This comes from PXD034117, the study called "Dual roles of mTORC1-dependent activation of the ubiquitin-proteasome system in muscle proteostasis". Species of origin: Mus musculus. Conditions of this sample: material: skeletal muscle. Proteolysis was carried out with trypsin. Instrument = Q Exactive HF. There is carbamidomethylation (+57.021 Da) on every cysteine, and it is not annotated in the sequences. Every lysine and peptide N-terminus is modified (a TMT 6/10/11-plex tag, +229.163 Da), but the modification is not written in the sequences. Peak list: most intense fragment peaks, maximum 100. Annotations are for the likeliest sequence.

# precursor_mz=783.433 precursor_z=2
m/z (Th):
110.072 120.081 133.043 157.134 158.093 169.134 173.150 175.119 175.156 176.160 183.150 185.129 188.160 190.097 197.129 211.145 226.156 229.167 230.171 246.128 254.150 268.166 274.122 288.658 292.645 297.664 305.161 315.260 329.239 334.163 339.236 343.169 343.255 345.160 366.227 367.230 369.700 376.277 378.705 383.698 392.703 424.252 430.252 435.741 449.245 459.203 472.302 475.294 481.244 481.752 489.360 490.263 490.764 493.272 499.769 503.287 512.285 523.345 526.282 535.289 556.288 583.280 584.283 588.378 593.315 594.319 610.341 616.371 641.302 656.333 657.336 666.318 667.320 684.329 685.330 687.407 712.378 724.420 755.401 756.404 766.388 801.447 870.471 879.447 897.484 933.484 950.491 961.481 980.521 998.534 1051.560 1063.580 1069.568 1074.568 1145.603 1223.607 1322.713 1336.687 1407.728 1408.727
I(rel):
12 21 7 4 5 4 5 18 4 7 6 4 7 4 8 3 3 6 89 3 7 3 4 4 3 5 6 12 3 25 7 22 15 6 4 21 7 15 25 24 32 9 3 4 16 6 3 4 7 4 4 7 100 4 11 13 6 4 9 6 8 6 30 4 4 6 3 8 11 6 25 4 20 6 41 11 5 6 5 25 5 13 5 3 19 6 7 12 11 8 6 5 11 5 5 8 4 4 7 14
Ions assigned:
  175.12 y1
  879.45 y7
  950.49 y8
  1063.58 y9
  1223.61 y10
  343.26 b1
  503.29 b2
  616.37 b3
  687.41 b4
  801.45 b5
  961.48 b6
  1074.57 b7
  1145.60 b8
  158.09 y1-NH3
  305.16 y2-NH3
  315.26 a1
  475.29 a2
  588.38 a3
  933.48 a6
  120.08 imm(F)
  133.04 imm(C(cam))
  230.17 whole tag
Peptide call: LCLANCLAVFR (confidence 99%)
PTMs: only the fixed ones; Calculated monoisotopic mass: 1564.8421 Da; Explained intensity: 26%; Backbone bonds with an ion: 9 of 10; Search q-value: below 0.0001; Organism: Mus musculus